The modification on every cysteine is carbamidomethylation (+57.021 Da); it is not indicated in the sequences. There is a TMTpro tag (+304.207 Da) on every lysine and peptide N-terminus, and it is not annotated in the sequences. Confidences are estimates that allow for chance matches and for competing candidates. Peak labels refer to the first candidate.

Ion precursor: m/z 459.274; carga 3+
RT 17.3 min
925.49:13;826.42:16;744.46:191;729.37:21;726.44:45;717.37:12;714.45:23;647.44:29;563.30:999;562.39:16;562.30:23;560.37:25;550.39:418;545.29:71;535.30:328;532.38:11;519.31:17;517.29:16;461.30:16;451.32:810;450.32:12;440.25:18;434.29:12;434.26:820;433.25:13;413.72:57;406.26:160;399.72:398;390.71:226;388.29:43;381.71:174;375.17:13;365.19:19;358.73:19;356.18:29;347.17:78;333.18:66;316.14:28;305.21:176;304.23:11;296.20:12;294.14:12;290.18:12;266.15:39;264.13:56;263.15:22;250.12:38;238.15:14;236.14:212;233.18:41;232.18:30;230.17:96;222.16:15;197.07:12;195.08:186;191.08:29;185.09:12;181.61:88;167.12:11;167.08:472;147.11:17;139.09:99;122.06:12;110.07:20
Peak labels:
305.21,whole tag
406.26,a1
434.26,b1
434.29,y1-NH3
451.32,y1
517.29,b2-H2O
532.38,y2-H2O
535.30,b2
550.39,y2
826.42,b5
925.49,b6
Leading candidate: ETGFSVK [0.90]
PTMs: only the fixed ones
Elemental formula: C50[13C]14H104N10[15N]4O18
Share of listed intensity explained: 40%
Bonds covered: 4 of 6
Source protein: Tyrosine-protein phosphatase non-receptor type 2 (PTPN2, P17706)
Position in protein: 138-144

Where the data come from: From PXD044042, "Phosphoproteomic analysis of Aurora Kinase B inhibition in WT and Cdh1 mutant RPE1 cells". The sample originates from Homo sapiens. The study asks how inhibition of Aurora kinase B with barasertib changes protein phosphorylation in wild-type and Cdh1 mutant RPE1 cells. Conditions were multiplexed with TMT16 labelling, and phosphopeptides were enriched and analysed; both runs hold the pooled labelled mix. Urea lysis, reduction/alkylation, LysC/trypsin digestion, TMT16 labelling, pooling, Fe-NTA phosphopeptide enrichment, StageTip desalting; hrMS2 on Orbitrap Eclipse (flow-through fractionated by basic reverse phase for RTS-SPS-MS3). The sample: strain: RPE1; material: cells; tmt mix: wild type and Cdh1 mutant, barasertib and untreated. Proteolysis was carried out with trypsin. Instrument used: Orbitrap Eclipse. Fragmentation used: HCD.